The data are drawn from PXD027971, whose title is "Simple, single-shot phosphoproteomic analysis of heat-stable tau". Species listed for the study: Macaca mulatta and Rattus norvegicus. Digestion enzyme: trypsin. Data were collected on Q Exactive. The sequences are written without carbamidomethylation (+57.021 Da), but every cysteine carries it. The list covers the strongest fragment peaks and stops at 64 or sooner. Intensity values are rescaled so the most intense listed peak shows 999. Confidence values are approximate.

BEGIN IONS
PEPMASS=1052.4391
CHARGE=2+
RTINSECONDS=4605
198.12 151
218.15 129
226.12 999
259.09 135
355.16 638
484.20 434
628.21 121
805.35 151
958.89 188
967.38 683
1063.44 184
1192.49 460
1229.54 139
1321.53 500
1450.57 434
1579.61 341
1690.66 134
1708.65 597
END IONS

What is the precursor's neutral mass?
Result 2102.864 Da; calc: (m/z − 1.00728) × 2.

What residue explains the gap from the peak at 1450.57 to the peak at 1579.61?
The gap comes to 129.04. The residue that fits is glutamate (E), residue mass 129.04.

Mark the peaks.
y2 +AK 218.15 | y7 805.35 | y9 +EE 1063.44 | y10 +E 1192.49 | y11 +E 1321.53 | y12 +E 1450.57 | y13 +E 1579.61 | y14 +E 1708.65 | y16 2+ +PQ 967.38 | y14-H2O 1690.66 | internal PQ-CO 198.12 | internal PQ 226.12 | internal EE 259.09 | internal PQEE 484.20

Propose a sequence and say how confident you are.
GLPQEEEEEEEEEEEAAK (prob. 0.99)

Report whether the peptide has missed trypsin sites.
Missed cleavages: none.

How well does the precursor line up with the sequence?
The expected m/z is 1052.4399, making the error -0.7 ppm.